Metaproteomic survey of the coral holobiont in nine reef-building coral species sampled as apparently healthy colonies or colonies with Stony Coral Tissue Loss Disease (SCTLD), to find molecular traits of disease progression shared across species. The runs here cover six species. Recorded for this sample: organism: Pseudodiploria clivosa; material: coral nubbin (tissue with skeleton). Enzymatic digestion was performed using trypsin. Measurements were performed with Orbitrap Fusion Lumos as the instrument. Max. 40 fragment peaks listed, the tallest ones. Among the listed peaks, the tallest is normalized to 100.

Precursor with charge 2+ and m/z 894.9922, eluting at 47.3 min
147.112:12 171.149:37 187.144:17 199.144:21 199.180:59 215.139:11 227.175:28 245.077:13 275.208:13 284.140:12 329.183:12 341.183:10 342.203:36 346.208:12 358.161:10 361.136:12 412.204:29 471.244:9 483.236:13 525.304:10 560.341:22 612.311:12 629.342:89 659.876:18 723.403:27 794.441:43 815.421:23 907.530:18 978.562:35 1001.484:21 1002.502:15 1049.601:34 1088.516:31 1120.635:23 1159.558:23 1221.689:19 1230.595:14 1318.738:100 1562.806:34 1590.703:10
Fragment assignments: y1 +K (147.112) | y2 +K (275.208) | y5 +GIN(+0.98) (560.341) | y6 +Y (723.403) | y7 +A (794.441) | y8 +I (907.530) | y9 +A (978.562) | y10 +A (1049.601) | y10 2+ (525.304) | y11 +A (1120.635) | y12 +T (1221.689) | y13 +P (1318.738) | y13 2+ (659.876) | y15 +N(+0.98)E (1562.806) | b2 +II (227.175) | b3 +N(+0.98) (342.203) | b4 +E (471.244) | a2 (199.180) | N(+0.98)E internal (245.077) | PTAA internal (341.183) | IN(+0.98)E internal (358.161)
Top candidate: IIN(+0.98)EPTAAAIAYGIN(+0.98)KK
Reliability: 99%
Matched intensity: 58%
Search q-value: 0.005
Observed mass: 1787.970 Da